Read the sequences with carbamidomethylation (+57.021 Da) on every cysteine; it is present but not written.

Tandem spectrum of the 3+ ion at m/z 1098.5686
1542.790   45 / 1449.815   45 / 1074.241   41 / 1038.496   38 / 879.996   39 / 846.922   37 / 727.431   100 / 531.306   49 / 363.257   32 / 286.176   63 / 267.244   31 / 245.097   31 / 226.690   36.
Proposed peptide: SVVLMSHLGRPDGVPM[Oxidation]PDK[Acetyl]YSLEPVAAELK
Chance of being right: 0.30
Also possible: SVVLM[Oxidation]SHLGRPDGVPMPDK[Acetyl]YSLEPVAAELK (confidence 0.30); something unlisted (confidence 0.40)
Labelled peaks (first sequence):
| m/z | ion |
|---|---|
| 245.10 | int PM[Oxidation] |
| 286.18 | b3 |
| 531.31 | y5 |
| 727.43 | y7 |
| 846.92 | b16 2+ |

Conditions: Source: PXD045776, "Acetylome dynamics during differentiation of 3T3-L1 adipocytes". The sample was sourced from Mus musculus. Sample details: strain: 3T3-L1; material: differentiating adipocyte cells; extract: acetyl-lysine peptide immunoaffinity enrichment. Proteolysis: trypsin. Measured on Q Exactive HF.